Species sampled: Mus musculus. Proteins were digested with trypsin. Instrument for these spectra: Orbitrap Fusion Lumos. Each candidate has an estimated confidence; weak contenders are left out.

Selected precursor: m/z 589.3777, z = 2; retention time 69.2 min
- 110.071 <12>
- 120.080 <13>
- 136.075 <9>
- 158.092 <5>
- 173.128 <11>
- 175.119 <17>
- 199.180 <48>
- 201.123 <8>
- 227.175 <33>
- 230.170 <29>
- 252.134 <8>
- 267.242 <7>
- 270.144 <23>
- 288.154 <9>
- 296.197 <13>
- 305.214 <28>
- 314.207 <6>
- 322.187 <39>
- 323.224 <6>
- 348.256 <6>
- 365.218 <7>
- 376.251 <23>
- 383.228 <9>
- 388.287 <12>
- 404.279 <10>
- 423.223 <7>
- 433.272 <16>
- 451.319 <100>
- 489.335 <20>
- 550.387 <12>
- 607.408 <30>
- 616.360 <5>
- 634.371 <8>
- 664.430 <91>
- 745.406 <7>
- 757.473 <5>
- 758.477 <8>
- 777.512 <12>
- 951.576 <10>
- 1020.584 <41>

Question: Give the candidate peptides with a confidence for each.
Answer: LLSSLGGVK[+304.2071]
ID confidence: confident, 99%

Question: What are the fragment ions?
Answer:
451.319: y1
664.430: y4
199.180: a2
227.175: b2
607.408: y3
305.214: intact tag
270.144: int LSS-H2O
296.197: b3-H2O
777.512: y5
550.387: y2
173.128: int LS-CO
951.576: y7
383.228: b4-H2O
288.154: int LSS
201.123: int LS
314.207: b3

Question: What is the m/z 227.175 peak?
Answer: The peak at m/z 227.175 is b2: the first 2 residues (LL), charge 1+.